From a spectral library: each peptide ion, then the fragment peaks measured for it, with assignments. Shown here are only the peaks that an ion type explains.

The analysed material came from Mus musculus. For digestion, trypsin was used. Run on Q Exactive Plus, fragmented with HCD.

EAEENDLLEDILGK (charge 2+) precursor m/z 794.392
129.102[42] (y1-H2O)
130.086[13] (y1-NH3)
147.113[26] (y1)
173.092[31] (a2)
183.077[26] (b2-H2O)
186.124[11] (y2-H2O)
201.086[33] (b2)
204.134[59] (y2)
312.119[21] (b3-H2O)
317.218[47] (y3)
330.129[15] (b3)
430.301[19] (y4)
471.245[14] (internal-DLLE)
545.328[24] (y5)
670.226[21] (b6-H2O)
674.372[55] (y6)
787.460[100] (y7)
900.546[31] (y8)
1015.571[29] (y9)
1129.607[29] (y10)
1258.652[16] (y11)
1387.685[12] (y12)
Probability: 0.99

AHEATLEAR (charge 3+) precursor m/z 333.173
74.061[20] (T immonium)
84.045[20] (E-H2O immonium)
86.097[100] (L/I immonium)
102.055[16] (E immonium)
110.072[23] (H immonium)
112.087[4] (R-NH3 immonium)
158.092[11] (y1-NH3)
175.119[43] (y1)
179.098[5] (y3-H2O^2)
209.103[23] (b2)
229.130[4] (y2-NH3)
246.156[33] (y2)
338.146[16] (b3)
357.188[13] (y3-H2O)
375.198[42] (y3)
409.182[9] (b4)
488.284[8] (y4)
492.219[14] (b5-H2O)
510.230[8] (b5)
Probability: 0.99

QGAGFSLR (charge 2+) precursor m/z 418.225
60.045[4] (S immonium)
84.045[15] (Q-NH3 immonium)
86.097[100] (L/I immonium)
101.071[8] (a1)
112.087[6] (R-NH3 immonium)
120.081[89] (F immonium)
158.092[7] (a2)
168.077[4] (b2-H2O)
175.119[33] (y1)
240.097[5] (b3-NH3)
288.203[5] (y2)
375.233[18] (y3)
409.218[24] (precursor-H2O^2)
522.307[5] (y4)
579.322[13] (y5)
650.365[7] (y6)
707.384[4] (y7)
Probability: 0.99